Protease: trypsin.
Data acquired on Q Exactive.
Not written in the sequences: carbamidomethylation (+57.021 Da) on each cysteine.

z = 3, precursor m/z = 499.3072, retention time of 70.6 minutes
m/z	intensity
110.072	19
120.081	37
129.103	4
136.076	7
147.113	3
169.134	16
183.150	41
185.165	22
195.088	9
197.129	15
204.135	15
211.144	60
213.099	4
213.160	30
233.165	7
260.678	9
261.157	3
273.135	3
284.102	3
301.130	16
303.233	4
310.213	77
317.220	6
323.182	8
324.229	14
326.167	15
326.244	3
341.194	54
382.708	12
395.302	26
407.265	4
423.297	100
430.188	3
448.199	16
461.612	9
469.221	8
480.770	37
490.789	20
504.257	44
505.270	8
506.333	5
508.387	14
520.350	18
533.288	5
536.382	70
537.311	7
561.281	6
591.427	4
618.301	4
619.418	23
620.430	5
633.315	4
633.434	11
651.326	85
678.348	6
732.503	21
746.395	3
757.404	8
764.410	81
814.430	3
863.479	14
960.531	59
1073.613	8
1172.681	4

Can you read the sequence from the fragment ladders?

Precursor neutral mass is 1494.900 Da (m/z 499.3072, charge state 3+).

y ladder, read from the C-terminal end, beginning with water plus a proton (19.018):
y1 147.113: +128.095 = K
y2 204.135: +57.022 = G
y3 341.194: +137.059 = H
y4 504.257: +163.063 = Y
y5 651.326: +147.069 = F
y6 764.410: +113.084 = L/I
y7 863.479: +99.069 = V
y8 960.531: +97.052 = P
y9 1073.613: +113.082 = L/I
y10 1172.681: +99.068 = V
From the last y ion to the whole peptide (MH+): 323.23 = an unresolved gap

b ions: N-terminus first, starting mass one proton (1.007):
b2 211.144: +210.137 = possibly L/I + P
b3 324.229: +113.085 = L/I
b4 423.297: +99.068 = V
b5 536.382: +113.085 = L/I
b6 633.434: +97.052 = P
b7 732.503: +99.069 = V

What the steps support is <gap 210.137>LVLPVLFYHGK; they leave the rest open. I and L are not distinguished.

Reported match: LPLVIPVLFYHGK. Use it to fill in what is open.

The gap of 210.137 is LP, calculated 210.137.
Calculated mass 1494.896 Da; observed 1494.900 Da.

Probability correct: 0.98
Peaks accounted for: 110.072 is immonium H; 120.081 is immonium F; 129.103 is y1-H2O; 136.076 is immonium Y; 147.113 is y1; 169.134 is internal PV-CO; 183.150 is a2; 185.165 is internal LV-CO; 195.088 is internal HG; 197.129 is internal PV; 204.135 is y2; 211.144 is b2; 213.160 is internal LV; 233.165 is internal LF-CO; 261.157 is internal LF; 273.135 is internal YH-CO; 301.130 is internal YH; 310.213 is internal PLV; 323.182 is y3-H2O; 324.229 is b3; 326.167 is y5++; 326.244 is internal LVI; 341.194 is y3; 382.708 is y6++; 395.302 is a4; 423.297 is b4; 448.199 is internal FYH; 461.612 is y12+++; 480.770 is y8++; 504.257 is y4; 508.387 is a5; 520.350 is internal PLVIP; 536.382 is b5; 537.311 is y9++; 561.281 is internal LFYH; 619.418 is internal PLVIPV; 620.430 is internal PLVIPV isotope; 633.434 is b6; 651.326 is y5; 732.503 is b7; 757.404 is internal PVLFYH; 764.410 is y6; 863.479 is y7; 960.531 is y8; 1073.613 is y9; 1172.681 is y10